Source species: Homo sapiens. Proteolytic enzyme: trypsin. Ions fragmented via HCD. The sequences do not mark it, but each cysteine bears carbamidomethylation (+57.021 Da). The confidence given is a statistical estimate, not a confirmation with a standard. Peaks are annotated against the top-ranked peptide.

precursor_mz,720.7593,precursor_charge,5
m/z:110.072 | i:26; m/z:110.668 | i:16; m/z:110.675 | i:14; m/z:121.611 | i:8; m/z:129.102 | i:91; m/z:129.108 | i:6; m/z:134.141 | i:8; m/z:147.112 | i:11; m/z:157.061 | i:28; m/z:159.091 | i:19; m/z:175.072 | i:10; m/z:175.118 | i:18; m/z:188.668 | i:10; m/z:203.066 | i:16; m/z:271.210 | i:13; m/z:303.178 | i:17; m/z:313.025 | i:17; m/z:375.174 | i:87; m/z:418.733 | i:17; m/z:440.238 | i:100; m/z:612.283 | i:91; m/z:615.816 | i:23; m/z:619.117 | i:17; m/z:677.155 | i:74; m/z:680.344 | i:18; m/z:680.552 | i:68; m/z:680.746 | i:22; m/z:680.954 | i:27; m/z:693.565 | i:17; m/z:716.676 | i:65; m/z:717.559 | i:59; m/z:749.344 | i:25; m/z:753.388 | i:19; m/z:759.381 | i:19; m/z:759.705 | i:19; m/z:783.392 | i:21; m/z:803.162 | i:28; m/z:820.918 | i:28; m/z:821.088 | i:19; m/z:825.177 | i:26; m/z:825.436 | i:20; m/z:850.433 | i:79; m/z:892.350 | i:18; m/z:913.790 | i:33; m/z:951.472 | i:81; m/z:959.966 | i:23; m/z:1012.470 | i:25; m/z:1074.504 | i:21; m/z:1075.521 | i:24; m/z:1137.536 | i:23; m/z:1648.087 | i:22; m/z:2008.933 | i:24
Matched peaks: y1 at 175.118, y2 at 303.178, y3 at 440.238, y5 at 612.283, y6 at 749.344, y6^2 at 375.174, y19^2 at 1074.504, y19^3 at 716.676, y20^3 at 759.381, b2 at 203.066, b10 at 1012.470, b19^3 at 680.344, a2 at 175.072, imm(H) at 110.072, imm(W) at 159.091
Proposed sequence: SDTSSNHAVLKLAKGDEVWLRMGNGALHGDHQR (confidence 0.90)
Mods: none
Chemical formula: C152H243N51O49S
Mass error: -5.8 ppm
Bond coverage: 10 of 32
Protein match: Complement C1q tumor necrosis factor-related protein 3 (C1QTNF3, Q9BXJ4)
Protein positions: 201-233
Taxon: Homo sapiens
Precursor neutral mass: 3598.760 Da